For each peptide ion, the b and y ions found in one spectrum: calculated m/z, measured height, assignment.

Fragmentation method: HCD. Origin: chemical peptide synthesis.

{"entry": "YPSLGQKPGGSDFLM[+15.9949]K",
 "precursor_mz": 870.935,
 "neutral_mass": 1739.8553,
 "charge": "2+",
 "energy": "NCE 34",
 "masses": [294.148, 967.455, 348.155, 261.123, 646.320, 774.414, 147.113, 554.301, 461.239, 407.232, 789.403, 1187.569, 594.288, 518.261, 667.822, 1334.638, 1095.550, 1280.630, 813.381, 1480.746, 870.403, 985.510, 1072.542, 548.279, 1393.714, 740.877, 669.328],
 "heights": [999, 789, 736, 718, 589, 493, 389, 262, 223, 208, 179, 156, 141, 122, 120, 112, 110, 102, 84, 65, 57, 41, 40, 36, 36, 33, 30],
 "label": ["y2", "y9", "b3", "b2", "b6", "b7", "y1", "y4", "b4", "y3", "y15++", "b12", "b12++", "b5", "b13++", "b13", "y10", "y12", "y7", "y14", "y8", "b10", "b11", "y10++", "y13", "y14++", "y5"]}

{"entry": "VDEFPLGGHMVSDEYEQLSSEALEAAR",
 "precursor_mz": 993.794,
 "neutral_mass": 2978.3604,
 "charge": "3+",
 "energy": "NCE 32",
 "masses": [933.464, 846.432, 344.145, 1046.548, 215.103, 630.357, 759.400, 1174.606, 559.320, 317.193, 446.236, 175.119, 1303.649, 1182.561, 1083.493, 1513.663, 491.214, 246.156, 952.452, 1245.084, 757.335, 1384.620, 1269.593, 1805.769, 1676.726, 1466.712, 1797.814, 588.266, 967.417, 838.867, 701.350, 815.393, 1318.619, 692.814, 1023.959, 1595.755, 635.300],
 "heights": [999, 408, 403, 340, 284, 279, 190, 172, 149, 148, 137, 136, 84, 82, 80, 73, 70, 63, 38, 34, 32, 32, 29, 28, 27, 22, 21, 20, 18, 15, 14, 13, 12, 11, 11, 10, 10],
 "label": ["y9", "y8", "b3", "y10", "b2", "y6", "y7", "y11", "y5", "y3", "y4", "y1", "y12", "b11", "b10", "b14", "b4", "y2", "b9", "y23++", "b14++", "b13", "b12", "b16", "b15", "y13", "y16", "b5", "b17++", "b15++", "b6", "b8", "y24++", "b13++", "b18++", "y14", "b12++"]}

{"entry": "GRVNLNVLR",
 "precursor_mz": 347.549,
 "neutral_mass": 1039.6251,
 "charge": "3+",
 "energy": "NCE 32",
 "masses": [427.241, 288.203, 175.119, 387.271, 501.314, 540.325, 214.130, 654.368, 313.198, 614.398, 270.666, 194.139, 144.605],
 "heights": [999, 531, 447, 421, 351, 181, 154, 130, 100, 13, 11, 8, 3],
 "label": ["b4", "y2", "y1", "y3", "y4", "b5", "b2", "b6", "b3", "y5", "b5++", "y3++", "y2++"]}